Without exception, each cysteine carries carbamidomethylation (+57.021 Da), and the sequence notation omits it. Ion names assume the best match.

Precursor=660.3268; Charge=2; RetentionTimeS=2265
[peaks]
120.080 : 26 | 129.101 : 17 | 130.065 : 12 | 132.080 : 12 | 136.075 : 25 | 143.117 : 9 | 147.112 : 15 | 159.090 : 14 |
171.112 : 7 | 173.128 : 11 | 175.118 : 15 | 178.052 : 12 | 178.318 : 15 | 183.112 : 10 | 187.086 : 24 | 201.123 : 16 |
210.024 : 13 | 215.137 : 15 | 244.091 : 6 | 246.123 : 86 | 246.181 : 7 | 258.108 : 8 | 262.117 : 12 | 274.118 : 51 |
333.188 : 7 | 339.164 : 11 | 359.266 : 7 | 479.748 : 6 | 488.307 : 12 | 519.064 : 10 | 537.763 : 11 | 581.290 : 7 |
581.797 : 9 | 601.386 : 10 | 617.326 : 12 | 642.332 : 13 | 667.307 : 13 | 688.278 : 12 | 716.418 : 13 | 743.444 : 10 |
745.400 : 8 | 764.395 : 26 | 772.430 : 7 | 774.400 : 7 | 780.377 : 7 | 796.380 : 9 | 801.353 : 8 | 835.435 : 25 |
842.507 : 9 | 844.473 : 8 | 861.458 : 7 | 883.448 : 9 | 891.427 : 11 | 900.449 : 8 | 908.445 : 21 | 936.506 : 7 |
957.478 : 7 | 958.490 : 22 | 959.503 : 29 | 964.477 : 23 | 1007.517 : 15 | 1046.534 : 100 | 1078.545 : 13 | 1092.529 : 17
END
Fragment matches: 147.112 y1 +K, 246.181 y2 +V, 359.266 y3 +I, 488.307 y4 +E, 601.386 y5 +I, 716.418 y6 +D, 844.473 y7 +Q, 959.503 y8 +D, 1046.534 y9 +S, 274.118 b2 +SW, 129.101 y1-H2O, 246.123 a2, 159.090 immonium W
Peptide: SWSDQDIEIVK, probability 0.99
Modified residues: none | Formula: C58H90N14O21 | Monoisotopic mass: 1318.6405 Da | Bonds covered: 9 of 10 | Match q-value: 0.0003 | Precursor neutral mass: 1318.639 Da
Probably co-isolated: EVQEAFDDVIR/2 at m/z 660.82, with 175.118 y1, 617.326 y5, 764.395 y6, 835.435 y7, 964.477 y8, 1092.529 y9

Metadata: For digestion, trypsin was used. Mass spectrometer: LTQ Orbitrap Elite. Fragmentation method: HCD.